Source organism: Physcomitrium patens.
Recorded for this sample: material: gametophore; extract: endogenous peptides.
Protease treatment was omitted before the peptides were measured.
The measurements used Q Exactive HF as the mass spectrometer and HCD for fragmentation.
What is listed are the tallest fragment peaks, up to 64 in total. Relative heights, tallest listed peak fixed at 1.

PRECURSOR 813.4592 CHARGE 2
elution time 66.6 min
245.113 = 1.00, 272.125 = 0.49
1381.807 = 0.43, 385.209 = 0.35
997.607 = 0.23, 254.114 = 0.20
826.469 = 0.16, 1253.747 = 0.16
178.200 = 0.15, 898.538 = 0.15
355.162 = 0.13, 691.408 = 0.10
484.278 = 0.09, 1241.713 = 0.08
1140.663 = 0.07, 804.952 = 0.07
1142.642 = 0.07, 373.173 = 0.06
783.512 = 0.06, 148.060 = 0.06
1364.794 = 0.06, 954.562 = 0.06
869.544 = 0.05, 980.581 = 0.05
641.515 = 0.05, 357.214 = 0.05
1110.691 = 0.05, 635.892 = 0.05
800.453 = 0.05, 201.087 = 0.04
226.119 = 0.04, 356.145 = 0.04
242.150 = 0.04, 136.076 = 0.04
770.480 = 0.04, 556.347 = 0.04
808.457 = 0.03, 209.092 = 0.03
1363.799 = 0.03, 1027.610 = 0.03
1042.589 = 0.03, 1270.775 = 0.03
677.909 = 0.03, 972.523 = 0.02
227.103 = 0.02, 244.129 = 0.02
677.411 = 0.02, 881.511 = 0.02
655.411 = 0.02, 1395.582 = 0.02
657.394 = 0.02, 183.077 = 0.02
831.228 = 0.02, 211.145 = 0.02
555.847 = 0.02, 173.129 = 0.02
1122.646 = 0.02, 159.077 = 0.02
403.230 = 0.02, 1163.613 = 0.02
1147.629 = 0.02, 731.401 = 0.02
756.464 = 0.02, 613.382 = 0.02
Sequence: [Acetyl]-ASAIVDKVKSVIQPE [99%]
Modifications: acetylation on the N-terminus
Chemical formula: C72H124N18O24
Error: +0.2 ppm
Matched intensity: 74%
Bond coverage: 11 of 14
From protein: Methanethiol oxidase (LOC112288655, A9RIT9)
Observed mass: 1624.904 Da
Matched peaks: 148.060 y_1, 159.077 internal-SA, 183.077 b_2-H2O, 201.087 b_2, 226.119 internal-QP, 227.103 y_2-H2O, 242.150 internal-IQ, 244.129 a_3, 245.113 y_2, 254.114 b_3-H2O, 272.125 b_3, 355.162 y_3-H2O, 356.145 y_3-NH3, 357.214 a_4, 373.173 y_3, 385.209 b_4, 484.278 b_5, 691.408 b_13^2, 800.453 y_7, 804.952 precursor-NH3^2, 808.457 b_8-H2O, 826.469 b_8, 881.511 y_8-H2O, 954.562 b_9, 1027.610 y_9, 1122.646 b_11-H2O, 1140.663 b_11, 1142.642 y_10, 1241.713 y_11, 1253.747 b_12, 1363.799 b_13-H2O, 1381.807 b_13